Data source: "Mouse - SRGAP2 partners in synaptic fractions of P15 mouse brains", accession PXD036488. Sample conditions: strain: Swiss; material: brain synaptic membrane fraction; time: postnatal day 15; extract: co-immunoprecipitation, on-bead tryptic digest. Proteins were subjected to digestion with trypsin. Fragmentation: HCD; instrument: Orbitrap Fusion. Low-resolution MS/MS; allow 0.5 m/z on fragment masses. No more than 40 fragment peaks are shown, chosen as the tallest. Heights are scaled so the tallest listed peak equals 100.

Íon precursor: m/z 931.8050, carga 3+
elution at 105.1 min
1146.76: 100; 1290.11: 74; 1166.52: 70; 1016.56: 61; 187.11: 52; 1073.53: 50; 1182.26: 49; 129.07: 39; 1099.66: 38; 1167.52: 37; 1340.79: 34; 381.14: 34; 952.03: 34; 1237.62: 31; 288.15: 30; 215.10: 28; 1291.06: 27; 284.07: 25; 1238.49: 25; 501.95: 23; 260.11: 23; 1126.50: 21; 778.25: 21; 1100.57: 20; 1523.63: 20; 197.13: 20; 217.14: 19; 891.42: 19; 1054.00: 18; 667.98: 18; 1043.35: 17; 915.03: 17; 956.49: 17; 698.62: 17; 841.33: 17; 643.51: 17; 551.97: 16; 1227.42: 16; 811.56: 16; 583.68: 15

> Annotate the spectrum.
381.14 y(3) +YAK, 841.33 y(7), 956.49 y(8) +D, 1166.52 y(10) +PI, 583.68 y(10)(2+), 1237.62 y(11) +A, 1523.63 y(14) +ASK, 952.03 y(17)(2+) +TMF, 1016.56 y(18)(2+) +E, 1073.53 y(19)(2+) +I, 1146.76 y(20)(2+) +F, 1182.26 y(21)(2+) +A, 1290.11 y(23)(2+) +SE, 1340.79 y(24)(2+) +T, 215.10 b(2) +LT, 891.42 b(8), 129.07 y(1)-18, 197.13 b(2)-18, 284.07 b(3)-18, 187.11 a(2), 1167.52 y(10) isotope, 1238.49 y(11) isotope

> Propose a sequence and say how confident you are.
LTSEAFIETMFASKAPIDEAFLYAK 0.99

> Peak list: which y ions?
y3, y7, y8, y10, y11, y14, y17, y18, y19, y20, y21, y23 and y24.

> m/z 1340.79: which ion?
The identity of the m/z 1340.79 peak is y(24)(2+): the last 24 residues (TSEAFIETMFASKAPIDEAFLYAK), charge 2+.